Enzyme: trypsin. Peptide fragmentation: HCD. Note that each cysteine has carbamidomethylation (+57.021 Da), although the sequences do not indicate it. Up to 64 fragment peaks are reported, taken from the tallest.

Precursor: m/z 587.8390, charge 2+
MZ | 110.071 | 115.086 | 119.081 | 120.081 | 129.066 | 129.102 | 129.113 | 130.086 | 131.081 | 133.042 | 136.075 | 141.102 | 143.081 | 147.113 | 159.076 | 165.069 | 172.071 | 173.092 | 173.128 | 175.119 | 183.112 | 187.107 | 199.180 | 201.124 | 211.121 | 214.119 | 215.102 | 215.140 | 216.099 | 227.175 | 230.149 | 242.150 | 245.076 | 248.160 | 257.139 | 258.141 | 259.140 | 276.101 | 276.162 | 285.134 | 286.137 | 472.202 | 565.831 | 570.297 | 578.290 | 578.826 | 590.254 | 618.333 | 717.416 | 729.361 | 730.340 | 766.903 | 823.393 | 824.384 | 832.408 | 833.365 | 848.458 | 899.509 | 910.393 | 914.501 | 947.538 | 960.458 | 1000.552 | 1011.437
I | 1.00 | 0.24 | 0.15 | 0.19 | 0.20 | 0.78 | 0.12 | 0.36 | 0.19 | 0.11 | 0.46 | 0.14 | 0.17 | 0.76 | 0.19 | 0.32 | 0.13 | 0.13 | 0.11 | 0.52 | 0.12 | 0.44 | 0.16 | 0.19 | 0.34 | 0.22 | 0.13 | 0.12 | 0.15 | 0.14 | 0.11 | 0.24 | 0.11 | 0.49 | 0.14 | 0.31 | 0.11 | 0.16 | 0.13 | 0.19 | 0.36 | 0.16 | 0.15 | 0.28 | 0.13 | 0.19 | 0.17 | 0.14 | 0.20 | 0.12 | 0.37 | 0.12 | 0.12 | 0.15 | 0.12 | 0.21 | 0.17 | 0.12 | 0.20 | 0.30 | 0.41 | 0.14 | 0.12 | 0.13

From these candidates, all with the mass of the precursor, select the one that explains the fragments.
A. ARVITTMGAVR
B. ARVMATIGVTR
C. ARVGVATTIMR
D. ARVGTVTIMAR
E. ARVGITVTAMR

Select B (ARVMATIGVTR).

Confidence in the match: almost certain
Labelled peaks:
129.113 immonium R
175.119 y1
211.121 b2-NH3
259.140 y2-NH3
276.162 y2
578.826 p-H2O^2
717.416 y7
848.458 y8
899.509 b9
947.538 y9
1000.552 b10